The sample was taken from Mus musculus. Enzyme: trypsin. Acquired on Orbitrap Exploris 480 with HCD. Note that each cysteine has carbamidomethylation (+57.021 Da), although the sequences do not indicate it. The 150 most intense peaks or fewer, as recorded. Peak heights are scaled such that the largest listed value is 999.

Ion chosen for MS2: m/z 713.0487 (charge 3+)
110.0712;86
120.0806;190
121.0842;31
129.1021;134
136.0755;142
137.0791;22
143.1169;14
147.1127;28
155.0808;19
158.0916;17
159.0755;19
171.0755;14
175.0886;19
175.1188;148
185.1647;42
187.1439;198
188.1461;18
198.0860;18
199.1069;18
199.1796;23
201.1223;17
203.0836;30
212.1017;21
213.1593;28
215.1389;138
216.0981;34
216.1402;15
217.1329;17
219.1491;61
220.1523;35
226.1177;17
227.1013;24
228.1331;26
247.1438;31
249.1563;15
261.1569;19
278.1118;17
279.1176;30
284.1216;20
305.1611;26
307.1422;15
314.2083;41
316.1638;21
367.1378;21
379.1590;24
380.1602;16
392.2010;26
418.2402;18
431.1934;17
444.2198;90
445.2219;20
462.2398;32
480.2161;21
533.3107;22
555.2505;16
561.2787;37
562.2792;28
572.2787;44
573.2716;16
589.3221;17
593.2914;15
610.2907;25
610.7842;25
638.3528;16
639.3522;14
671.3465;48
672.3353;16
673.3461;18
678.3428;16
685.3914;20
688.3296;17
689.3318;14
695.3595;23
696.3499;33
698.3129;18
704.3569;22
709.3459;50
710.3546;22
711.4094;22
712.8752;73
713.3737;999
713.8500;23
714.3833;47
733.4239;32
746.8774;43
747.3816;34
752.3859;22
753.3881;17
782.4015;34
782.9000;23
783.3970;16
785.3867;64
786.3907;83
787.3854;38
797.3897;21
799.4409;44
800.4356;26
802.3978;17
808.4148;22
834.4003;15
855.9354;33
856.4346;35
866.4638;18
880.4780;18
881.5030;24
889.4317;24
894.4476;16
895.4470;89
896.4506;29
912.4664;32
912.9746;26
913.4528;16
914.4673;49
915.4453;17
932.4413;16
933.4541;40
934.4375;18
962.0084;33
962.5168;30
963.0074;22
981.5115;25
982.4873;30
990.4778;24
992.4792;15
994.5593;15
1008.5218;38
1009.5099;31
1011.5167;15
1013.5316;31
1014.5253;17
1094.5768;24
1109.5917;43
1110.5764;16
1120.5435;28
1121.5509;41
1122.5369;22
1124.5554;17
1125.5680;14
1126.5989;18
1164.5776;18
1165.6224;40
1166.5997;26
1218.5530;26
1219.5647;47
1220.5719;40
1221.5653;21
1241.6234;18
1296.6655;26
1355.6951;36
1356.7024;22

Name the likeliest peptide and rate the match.
TIVLFAHNDLVDKVQPGDR [confident, 99%]

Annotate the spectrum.
110.07,imm(H)
120.08,imm(F)
121.08,imm(F) 13C
158.09,y1-NH3+
175.12,y1+
187.14,a2+
188.15,a2+ 13C
215.14,b2+
216.14,b2+ 13C
314.21,b3+
367.14,int. HND
444.22,y4+
445.22,y4+ 13C
480.22,int. HNDL
555.25,y5-NH3+
572.28,y5+
671.35,y6+
678.34,y12++
746.88,y13++
747.38,y13++ 13C
782.40,y14++
782.90,y14++ 13C
783.40,y14++ 13C2
799.44,y7+
855.94,y15++
856.43,y15++ 13C
912.47,y16++
912.97,y16++ 13C
914.47,y8+
962.01,y17++
962.52,y17++ 13C
1011.52,b9+
1013.53,y9+
1109.59,y10-NH3+
1355.70,y12+
1356.70,y12+ 13C

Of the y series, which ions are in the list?
y1, y4, y5, y6, y7, y8, y9, y12, y13, y14, y15, y16 and y17.

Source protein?
DNA replication licensing factor MCM4 (Mcm4, P49717), residues 368 to 386.